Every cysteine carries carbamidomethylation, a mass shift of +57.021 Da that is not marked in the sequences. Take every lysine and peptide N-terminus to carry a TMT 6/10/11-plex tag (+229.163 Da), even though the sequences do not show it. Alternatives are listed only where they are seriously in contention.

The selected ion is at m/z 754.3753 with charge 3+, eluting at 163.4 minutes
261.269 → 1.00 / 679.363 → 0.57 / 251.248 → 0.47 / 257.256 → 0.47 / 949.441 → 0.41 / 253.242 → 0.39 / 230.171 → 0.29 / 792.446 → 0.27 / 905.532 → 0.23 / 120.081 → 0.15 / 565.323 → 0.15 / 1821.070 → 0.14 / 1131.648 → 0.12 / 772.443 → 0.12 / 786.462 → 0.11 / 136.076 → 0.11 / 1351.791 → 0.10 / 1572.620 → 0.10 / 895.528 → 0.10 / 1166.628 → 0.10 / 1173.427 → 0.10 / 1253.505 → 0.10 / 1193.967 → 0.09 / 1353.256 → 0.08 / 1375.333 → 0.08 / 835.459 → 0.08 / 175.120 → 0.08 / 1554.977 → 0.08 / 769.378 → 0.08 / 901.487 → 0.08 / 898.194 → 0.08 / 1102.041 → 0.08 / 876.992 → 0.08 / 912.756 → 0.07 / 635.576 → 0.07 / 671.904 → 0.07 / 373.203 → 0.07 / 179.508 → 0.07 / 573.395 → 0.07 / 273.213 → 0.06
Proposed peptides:
#1 ATYNIIFMEPSPEGGSYR	0.90
PTMs: only the fixed ones | Monoisotopic mass: 2260.1037 Da | Mass error: +0.2 ppm | Share of listed intensity explained: 33% | Bond coverage: 6 of 17 | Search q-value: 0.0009 | Precursor neutral mass: 2260.104 Da | Order not shown by the fragments: A1-Y3, F7-E9, P10-Y17
Annotated peaks: y(1) = 175.120 | y(9) = 949.441 | b(3) = 565.323 | b(4) = 679.363 | b(5) = 792.446 | b(6) = 905.532 | a(1) = 273.213 | immonium F = 120.081 | immonium Y = 136.076 | intact tag = 230.171

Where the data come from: The sample is from Mytilus galloprovincialis. Experimental condition: run type: fraction series; material: gills; mixed conditions: control, solvent control (acetone) and TDCPP 10 µg/L at 7 and 28 days; extract: high pH reversed-phase peptide fraction; fraction: fraction 7. Digestion protease: trypsin. Spectra from LTQ Orbitrap Elite.